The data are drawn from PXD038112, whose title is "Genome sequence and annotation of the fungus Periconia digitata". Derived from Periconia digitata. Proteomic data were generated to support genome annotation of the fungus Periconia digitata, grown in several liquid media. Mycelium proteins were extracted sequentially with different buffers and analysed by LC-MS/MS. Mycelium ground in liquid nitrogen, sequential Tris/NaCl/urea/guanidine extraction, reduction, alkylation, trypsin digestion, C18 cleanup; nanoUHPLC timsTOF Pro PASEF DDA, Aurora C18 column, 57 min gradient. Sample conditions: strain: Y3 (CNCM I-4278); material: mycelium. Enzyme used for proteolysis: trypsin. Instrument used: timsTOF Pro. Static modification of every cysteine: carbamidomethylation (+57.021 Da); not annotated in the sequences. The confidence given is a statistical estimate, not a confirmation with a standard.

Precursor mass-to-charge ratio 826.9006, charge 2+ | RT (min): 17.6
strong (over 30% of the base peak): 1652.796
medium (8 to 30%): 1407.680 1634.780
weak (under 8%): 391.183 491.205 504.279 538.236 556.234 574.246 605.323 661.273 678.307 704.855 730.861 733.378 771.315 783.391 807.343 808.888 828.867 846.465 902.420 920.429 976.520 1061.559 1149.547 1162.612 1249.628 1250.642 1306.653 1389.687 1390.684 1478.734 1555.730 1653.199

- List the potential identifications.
  SSATGSTSQLQTLESR [99%]

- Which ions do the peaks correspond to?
  504.279 [y4], 605.323 [y5], 733.378 [y6], 846.465 [y7], 1061.559 [y9], 1162.612 [y10], 1249.628 [y11], 1306.653 [y12], 1407.680 [y13], 1478.734 [y14], 783.391 [y15++], 491.205 [b6], 807.343 [b9], 920.429 [b10], 1149.547 [b12], 1389.687 [y13-H2O], 1390.684 [y13-NH3], 730.861 [y14-H2O++], 574.246 [b7-H2O], 661.273 [b8-H2O], 902.420 [b10-H2O], 1652.796 [parent], 1250.642 [y11 isotope]